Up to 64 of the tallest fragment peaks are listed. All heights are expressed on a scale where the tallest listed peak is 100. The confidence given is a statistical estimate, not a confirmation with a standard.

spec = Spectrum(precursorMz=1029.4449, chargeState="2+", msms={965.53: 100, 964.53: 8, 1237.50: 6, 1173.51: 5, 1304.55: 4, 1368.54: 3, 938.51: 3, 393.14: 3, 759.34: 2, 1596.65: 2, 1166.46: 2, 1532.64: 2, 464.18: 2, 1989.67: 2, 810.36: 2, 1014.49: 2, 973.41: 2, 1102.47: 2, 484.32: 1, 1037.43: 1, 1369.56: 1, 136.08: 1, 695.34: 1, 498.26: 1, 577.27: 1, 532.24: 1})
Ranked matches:
1. LAGGYDLMAEYDNM(ox)YSTK (good, 90%)
Elemental formula: C89H132N20O32S2 | Monoisotopic mass: 2056.8758 Da | Precursor error: -0.3 ppm | Matched intensity: 21% | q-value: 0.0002 | Organism: Trichoplusia ni | Precursor neutral mass: 2056.875 Da
Marked peaks: 1237.50 is y10 | 1173.51 is y10-CH4SO | 1304.55 is y11-CH4SO | 1368.54 is y11 | 759.34 is y6 | 1596.65 is y13 | 1166.46 is y9 | 810.36 is y7-CH4SO | 1102.47 is y9-CH4SO | 1037.43 is y8 | 136.08 is immonium Y | 695.34 is y6-CH4SO | 498.26 is y4 | 577.27 is b6

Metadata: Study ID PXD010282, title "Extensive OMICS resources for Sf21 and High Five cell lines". The study's record names Spodoptera frugiperda and Trichoplusia ni. Conditions of this sample: strain: High Five; material: cells; extract: tryptic peptides, high pH reversed-phase prefractionated; method: MaxQuant Andromeda peak list, HCD FTMS. Protease: trypsin. Fragment m/z values are singly charged equivalents where a charge could be assigned, and as recorded otherwise.